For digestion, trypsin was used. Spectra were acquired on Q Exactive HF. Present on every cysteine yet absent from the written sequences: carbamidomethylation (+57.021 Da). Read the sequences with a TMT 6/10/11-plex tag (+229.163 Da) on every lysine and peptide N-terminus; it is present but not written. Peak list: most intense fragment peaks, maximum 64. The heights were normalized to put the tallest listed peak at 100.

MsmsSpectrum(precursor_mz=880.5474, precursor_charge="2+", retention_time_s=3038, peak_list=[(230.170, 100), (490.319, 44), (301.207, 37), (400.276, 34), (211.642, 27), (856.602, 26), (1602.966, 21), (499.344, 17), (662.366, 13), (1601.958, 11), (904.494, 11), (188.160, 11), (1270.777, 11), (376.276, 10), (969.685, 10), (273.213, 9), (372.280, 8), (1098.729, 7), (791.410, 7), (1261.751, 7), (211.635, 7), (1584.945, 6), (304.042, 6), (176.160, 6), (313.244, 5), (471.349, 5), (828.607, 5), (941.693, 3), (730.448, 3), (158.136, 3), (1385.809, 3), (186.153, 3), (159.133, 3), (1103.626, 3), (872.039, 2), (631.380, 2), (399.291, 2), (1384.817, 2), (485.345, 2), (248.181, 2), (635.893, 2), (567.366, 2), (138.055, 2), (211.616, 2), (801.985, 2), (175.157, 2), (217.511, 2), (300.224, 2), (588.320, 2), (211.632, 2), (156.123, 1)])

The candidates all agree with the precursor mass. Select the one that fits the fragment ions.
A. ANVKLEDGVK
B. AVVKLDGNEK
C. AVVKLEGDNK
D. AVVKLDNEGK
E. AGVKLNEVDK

Answer: C, AVVKLEGDNK. Looking at matched b and y ions, we get 4 for A, 13 for B, 18 for C, 13 for D and 4 for E.

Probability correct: 0.99
Fragment matches: 230.17 -> cleaved tag, 490.32 -> y2, 301.21 -> b1, 400.28 -> b2, 856.60 -> b4, 499.34 -> b3, 662.37 -> y4, 904.49 -> y6, 1270.78 -> b8, 376.28 -> y1, 969.69 -> b5, 273.21 -> a1, 372.28 -> a2, 1098.73 -> b6, 791.41 -> y5, 1261.75 -> y7, 471.35 -> a3, 828.61 -> a4, 941.69 -> a5, 730.45 -> y9^2, 1385.81 -> b9 isotope, 872.04 -> parent-17^2, 631.38 -> y7^2, 1384.82 -> b9, 485.35 -> b5^2, 635.89 -> b8^2, 588.32 -> y3-17